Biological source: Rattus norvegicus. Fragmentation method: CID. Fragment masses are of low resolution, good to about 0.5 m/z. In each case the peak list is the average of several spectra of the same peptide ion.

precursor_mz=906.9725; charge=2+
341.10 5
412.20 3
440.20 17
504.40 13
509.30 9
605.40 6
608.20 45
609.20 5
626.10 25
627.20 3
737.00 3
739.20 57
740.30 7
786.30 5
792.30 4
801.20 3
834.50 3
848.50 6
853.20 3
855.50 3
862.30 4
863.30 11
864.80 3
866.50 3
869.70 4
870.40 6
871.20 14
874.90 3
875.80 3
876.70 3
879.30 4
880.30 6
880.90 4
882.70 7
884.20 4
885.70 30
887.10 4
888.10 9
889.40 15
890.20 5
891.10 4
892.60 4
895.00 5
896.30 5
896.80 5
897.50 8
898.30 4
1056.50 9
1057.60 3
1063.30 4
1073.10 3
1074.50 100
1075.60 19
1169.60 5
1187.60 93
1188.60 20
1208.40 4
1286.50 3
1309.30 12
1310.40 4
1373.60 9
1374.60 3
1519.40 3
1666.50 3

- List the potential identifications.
  Q(-17.03)TQVSVLPEGGETPLFK 99%

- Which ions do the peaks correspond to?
  341.10 (b3), 412.20 (a4), 440.20 (b4), 504.40 (y4), 509.30 (b5-18), 605.40 (y5), 608.20 (b6-18), 626.10 (b6), 627.20 (b6 M+1), 737.00 (y14(2+)), 739.20 (b7), 740.30 (b7 M+1), 848.50 (y8), 1056.50 (y10-18), 1074.50 (y10), 1075.60 (y10 M+1), 1169.60 (y11-18), 1187.60 (y11), 1188.60 (y11 M+1), 1208.40 (b12), 1309.30 (b13), 1310.40 (b13 M+1), 1373.60 (y13), 1374.60 (y13 M+1)